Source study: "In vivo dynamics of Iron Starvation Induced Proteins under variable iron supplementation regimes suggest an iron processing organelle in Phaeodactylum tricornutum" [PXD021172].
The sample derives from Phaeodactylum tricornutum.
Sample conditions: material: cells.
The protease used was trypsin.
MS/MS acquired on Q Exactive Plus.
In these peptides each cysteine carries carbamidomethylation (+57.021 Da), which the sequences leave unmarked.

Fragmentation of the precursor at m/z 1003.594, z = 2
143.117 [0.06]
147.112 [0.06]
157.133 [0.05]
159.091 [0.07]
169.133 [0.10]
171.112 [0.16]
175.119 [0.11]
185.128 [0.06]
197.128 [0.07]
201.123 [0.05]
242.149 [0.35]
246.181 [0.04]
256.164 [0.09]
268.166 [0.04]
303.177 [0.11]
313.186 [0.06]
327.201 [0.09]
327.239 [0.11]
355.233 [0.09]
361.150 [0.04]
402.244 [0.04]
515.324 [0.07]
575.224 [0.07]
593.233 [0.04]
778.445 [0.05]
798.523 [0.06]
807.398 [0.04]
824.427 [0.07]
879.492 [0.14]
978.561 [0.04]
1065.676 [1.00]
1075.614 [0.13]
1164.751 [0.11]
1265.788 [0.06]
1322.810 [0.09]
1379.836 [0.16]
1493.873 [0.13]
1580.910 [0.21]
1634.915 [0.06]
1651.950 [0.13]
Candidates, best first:
- VAAIASNGGTVPGLAVILVGAR	99%
Modified residues: none; Matched intensity: 83%; Source protein: Methenyltetrahydrofolate cyclohydrolase (PTTT1_LOCUS34190, A0A8J9X5X9); Protein's organism: Phaeodactylum tricornutum
Peak assignments: 143.117: a2 | 157.133: internal AI-CO | 169.133: internal VP-CO | 171.112: b2 | 175.119: y1 | 185.128: internal AI | 197.128: internal VP | 201.123: internal TV | 242.149: b3 | 256.164: internal AAI | 268.166: internal PGL | 303.177: y3 | 327.201: internal AAIA | 327.239: a4 | 355.233: b4 | 402.244: y4 | 515.324: y5 | 798.523: y8 | 824.427: b10-H2O | 1065.676: y11 | 1164.751: y12 | 1265.788: y13 | 1322.810: y14 | 1379.836: y15 | 1493.873: y16 | 1580.910: y17 | 1634.915: y18-NH3 | 1651.950: y18
Further peaks fit a co-eluting peptide: EGGYWIANEGAGTVGDIENPVTTANFVVK [z=3] - 147.112: y1 | 246.181: y2 | 593.233: b5 | 778.445: y7 | 879.492: y8 | 978.561: y9 | 1075.614: y10